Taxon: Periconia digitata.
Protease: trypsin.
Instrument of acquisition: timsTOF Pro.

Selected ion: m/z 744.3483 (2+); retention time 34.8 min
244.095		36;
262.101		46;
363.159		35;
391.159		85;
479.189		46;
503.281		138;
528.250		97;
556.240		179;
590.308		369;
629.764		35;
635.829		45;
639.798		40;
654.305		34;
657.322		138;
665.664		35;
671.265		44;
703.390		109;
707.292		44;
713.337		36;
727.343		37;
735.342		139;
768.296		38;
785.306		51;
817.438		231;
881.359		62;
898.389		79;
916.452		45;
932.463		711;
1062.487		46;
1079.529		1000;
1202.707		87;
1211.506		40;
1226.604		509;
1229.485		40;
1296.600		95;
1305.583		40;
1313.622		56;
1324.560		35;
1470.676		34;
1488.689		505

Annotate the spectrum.
* 503.281 = y4
* 590.308 = y5 +S
* 703.390 = y6 +I
* 817.438 = y7 +N
* 932.463 = y8 +D
* 1079.529 = y9 +F
* 1226.604 = y10 +F
* 1313.622 = y11 +S
* 657.322 = y11^2+
* 262.101 = b3 +SSS
* 556.240 = b5 +FF
* 671.265 = b6 +D
* 785.306 = b7 +N
* 898.389 = b8 +I
* 1062.487 = y9-17
* 1296.600 = y11-17
* 244.095 = b3-18
* 391.159 = b4-18
* 881.359 = b8-17
* 1324.560 = b12-17
* 735.342 = precursor-18^2+

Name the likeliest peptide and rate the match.
SSSFFDNISNELK
Estimated confidence: 99%

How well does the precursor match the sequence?
Taking 744.3543 as the calculated m/z, the error equals -8.0 ppm.